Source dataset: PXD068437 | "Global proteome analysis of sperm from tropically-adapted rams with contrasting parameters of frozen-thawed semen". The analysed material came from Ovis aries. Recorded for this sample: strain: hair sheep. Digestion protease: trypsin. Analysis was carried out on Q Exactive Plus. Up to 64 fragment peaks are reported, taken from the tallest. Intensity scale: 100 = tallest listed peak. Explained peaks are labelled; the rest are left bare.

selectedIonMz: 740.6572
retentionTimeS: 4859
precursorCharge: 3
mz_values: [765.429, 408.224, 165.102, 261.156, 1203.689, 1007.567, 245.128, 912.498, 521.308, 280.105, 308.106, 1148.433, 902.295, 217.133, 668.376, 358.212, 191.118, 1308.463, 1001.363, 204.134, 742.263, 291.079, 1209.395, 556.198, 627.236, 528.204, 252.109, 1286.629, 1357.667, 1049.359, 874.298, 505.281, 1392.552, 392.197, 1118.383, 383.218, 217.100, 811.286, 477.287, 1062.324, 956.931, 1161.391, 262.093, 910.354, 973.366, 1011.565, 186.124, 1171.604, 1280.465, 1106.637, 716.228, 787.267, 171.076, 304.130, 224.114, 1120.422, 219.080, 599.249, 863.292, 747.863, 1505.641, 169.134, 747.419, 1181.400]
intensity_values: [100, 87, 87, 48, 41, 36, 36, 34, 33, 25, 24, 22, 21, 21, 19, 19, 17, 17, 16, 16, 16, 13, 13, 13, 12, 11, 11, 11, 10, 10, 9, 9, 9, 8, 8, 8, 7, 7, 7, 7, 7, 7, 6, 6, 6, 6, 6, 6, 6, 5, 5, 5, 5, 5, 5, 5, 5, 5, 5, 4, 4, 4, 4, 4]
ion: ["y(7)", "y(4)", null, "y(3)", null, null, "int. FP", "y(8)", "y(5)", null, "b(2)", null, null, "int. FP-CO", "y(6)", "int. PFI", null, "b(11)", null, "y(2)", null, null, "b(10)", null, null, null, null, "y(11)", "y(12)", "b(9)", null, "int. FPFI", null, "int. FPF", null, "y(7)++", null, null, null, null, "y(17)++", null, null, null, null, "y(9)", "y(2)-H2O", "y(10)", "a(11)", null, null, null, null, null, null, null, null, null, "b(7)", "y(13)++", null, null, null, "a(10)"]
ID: FC[+57.0215]SESDHAN[+0.9840]C[+57.0215]VFPFIFGGK, 99%
Mods: carbamidomethylation on C2, deamidation on N9 and carbamidomethylation on C10
Calculated mass: 2218.9452 Da
Bond coverage: 13 of 18
Stretches of unproven order: F1-C2, S3-D6, G18-K19